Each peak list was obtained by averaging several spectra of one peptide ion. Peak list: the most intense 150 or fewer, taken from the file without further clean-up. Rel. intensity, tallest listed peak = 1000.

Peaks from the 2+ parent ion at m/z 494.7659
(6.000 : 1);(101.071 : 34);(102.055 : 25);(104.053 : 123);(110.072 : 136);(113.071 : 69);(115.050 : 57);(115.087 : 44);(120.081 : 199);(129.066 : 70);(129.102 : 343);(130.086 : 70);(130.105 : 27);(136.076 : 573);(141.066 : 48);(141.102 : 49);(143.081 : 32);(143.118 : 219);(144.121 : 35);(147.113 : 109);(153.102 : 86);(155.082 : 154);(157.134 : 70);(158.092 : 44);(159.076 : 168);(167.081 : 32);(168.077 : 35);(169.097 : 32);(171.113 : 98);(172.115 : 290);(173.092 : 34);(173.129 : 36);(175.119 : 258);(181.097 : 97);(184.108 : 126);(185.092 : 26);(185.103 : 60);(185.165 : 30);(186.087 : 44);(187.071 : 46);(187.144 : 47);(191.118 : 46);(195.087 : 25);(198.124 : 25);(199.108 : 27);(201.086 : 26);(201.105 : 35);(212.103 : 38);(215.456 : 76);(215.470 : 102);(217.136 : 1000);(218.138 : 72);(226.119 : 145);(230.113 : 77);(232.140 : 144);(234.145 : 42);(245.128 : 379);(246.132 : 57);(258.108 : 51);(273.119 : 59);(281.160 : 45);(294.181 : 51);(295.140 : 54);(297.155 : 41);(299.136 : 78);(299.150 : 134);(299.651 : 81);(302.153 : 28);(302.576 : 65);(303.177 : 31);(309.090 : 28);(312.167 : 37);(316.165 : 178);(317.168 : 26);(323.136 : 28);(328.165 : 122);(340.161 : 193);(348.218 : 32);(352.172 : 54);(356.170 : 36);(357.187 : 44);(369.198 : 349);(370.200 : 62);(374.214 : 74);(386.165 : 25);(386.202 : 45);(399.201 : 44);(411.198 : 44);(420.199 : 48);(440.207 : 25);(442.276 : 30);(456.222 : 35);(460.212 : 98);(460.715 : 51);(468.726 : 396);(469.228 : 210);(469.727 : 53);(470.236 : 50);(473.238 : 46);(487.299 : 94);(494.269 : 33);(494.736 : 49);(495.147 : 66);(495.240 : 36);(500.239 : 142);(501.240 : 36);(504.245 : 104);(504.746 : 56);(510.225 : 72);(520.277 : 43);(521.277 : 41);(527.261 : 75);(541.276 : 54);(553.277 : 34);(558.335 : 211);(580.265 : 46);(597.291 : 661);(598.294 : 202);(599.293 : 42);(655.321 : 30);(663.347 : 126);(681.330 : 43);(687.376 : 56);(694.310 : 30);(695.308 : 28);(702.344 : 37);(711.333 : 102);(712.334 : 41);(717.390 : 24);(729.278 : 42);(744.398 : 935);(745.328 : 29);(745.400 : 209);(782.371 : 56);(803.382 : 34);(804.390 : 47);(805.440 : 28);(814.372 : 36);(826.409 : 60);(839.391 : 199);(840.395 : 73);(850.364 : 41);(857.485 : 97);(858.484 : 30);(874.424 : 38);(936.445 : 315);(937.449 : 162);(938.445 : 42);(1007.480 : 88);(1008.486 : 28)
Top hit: MIGEALAQR
ID confidence: confident
Competing matches: none
Calculated mass: 987.5172 Da
Cleavages seen: 8 of 8
Peak assignments:
101.07  immonium Q
102.06  immonium E
104.05  immonium M
158.09  y1-NH3+
175.12  y1+
217.14  a2+
218.14  a2+ 13C
245.13  b2+
246.13  b2+ 13C
258.11  GEA internal
302.15  b3+
303.18  y2+
357.19  y3-NH3+
374.21  y3+
487.30  y4+
558.34  y5+
687.38  y6+
744.40  y7+
745.40  y7+ 13C
857.49  y8+
858.48  y8+ 13C

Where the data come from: Taxon: Escherichia coli. Fragmentation used: HCD.